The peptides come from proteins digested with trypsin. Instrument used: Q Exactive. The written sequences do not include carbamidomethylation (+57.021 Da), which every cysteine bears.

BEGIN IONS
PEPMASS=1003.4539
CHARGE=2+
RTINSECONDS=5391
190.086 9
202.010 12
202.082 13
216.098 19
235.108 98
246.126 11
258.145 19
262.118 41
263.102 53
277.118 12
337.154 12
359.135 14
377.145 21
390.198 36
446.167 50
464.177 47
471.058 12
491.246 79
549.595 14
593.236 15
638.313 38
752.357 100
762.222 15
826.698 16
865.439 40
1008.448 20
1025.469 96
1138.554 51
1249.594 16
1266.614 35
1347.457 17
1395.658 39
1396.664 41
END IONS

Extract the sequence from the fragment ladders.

The precursor m/z of 1003.4539 at charge 2+ translates to a neutral mass of 2004.893 Da.

y ions, from the C-terminus, starting at water plus a proton (19.018):
y 390.198: +371.180 = a gap that this step does not resolve
y 491.246: +101.048 = T
y 638.313: +147.067 = F
y 752.357: +114.044 = N
y 865.439: +113.082 = L/I
y 1025.469: +160.030 = C(+57.02)
y 1138.554: +113.085 = L/I
y 1266.614: +128.060 = Q
y 1395.658: +129.044 = E
From the last y ion up to MH+: 610.24 = a gap that this step does not resolve

Series: b; read from: N-terminus; start: a proton (1.007):
b2 263.102: +262.095 = a gap, perhaps D + F, or M + M
b3 377.145: +114.043 = N
b4 464.177: +87.032 = S

b 464.177 plus y 1395.658 differs from the neutral mass plus two protons by 147.07 = F

Partial sequence: {262.095}NSFEQLCLNFT{371.180}. Any L could be I.

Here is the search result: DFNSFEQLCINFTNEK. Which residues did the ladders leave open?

262.095 = DF (calculated 262.095)
371.180 = NEK (calculated 371.180)
Total: 2004.889 Da calculated, 2004.893 Da from the precursor.

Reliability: almost certain, 99%
Labelled peaks: 390.198 y3+ | 491.246 y4+ | 638.313 y5+ | 752.357 y6+ | 865.439 y7+ | 1025.469 y8+ | 1138.554 y9+ | 1266.614 y10+ | 1395.658 y11+ | 263.102 b2+ | 377.145 b3+ | 464.177 b4+ | 258.145 y2-H2O+ | 1008.448 y8-NH3+ | 1249.594 y10-NH3+ | 359.135 b3-H2O+ | 446.167 b4-H2O+ | 593.236 b5-H2O+ | 235.108 a2+ | 202.082 int. NS | 216.098 int. TN | 262.118 int. FN | 277.118 int. FE | 1396.664 y11+ M+1